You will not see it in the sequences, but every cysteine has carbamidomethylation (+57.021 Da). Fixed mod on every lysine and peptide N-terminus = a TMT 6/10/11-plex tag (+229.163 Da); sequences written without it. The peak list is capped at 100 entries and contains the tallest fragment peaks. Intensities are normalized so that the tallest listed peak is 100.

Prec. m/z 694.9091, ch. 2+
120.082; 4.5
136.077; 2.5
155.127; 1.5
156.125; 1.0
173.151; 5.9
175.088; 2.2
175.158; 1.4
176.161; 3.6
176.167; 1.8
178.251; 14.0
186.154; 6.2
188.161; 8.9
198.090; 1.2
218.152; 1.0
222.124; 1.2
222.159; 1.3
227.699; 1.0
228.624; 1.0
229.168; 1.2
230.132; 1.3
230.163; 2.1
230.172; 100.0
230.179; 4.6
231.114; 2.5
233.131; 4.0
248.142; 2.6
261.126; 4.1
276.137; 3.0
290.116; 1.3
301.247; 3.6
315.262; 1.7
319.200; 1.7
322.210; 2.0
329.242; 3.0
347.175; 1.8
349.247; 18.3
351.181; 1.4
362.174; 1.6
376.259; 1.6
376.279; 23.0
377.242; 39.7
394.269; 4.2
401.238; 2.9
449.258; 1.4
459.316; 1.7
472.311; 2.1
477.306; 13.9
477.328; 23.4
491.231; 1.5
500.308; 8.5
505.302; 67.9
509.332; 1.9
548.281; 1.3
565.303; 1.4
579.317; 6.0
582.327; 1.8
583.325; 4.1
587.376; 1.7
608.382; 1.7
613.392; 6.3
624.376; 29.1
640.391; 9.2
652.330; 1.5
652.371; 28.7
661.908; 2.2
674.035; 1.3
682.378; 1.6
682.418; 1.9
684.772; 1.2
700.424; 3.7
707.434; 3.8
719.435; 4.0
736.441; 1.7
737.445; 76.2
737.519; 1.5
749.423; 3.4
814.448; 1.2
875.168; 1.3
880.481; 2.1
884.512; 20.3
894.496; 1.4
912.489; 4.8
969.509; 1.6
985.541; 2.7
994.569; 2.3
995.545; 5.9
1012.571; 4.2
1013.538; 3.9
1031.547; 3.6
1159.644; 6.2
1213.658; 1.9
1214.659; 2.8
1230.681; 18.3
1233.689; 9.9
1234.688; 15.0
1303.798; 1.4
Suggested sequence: FQFPYTK - firm, 99%
Elemental formula: C63[13C]8H103N11[15N]2O15 | Monoisotopic mass: 1387.7906 Da | Error: +9.4 ppm | Matched intensity: 70% | Bond coverage: 6 of 6 | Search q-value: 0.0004 | Protein match: aminodeoxychorismate synthase (Dhaf_4443, B8FVP6) | Protein positions: 481-487 | Species: Desulfitobacterium hafniense | Observed mass: 1387.804 Da
Matched peaks:
120.082 → imm. F
136.077 → imm. Y
230.172 → whole tag
233.131 → PY-CO internal
248.142 → QF-CO internal
261.126 → PY internal
276.137 → QF internal
349.247 → a1
362.174 → PYT internal
376.279 → y1
377.242 → b1
459.316 → y2-H2O
477.306 → a2
477.328 → y2
505.302 → b2
624.376 → a3
640.391 → y3
652.371 → b3
719.435 → y4-H2O
737.445 → y4
749.423 → b4
884.512 → y5
912.489 → b5
985.541 → a6
994.569 → y6-H2O
995.545 → y6-NH3
1012.571 → y6
1013.538 → b6

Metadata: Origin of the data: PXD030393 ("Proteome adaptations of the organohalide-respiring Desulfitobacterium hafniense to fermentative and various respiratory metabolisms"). Organism(s): Desulfitobacterium hafniense DCB-2. The peptides come from proteins digested with trypsin. Instrument = Orbitrap Fusion Lumos; fragmentation = HCD.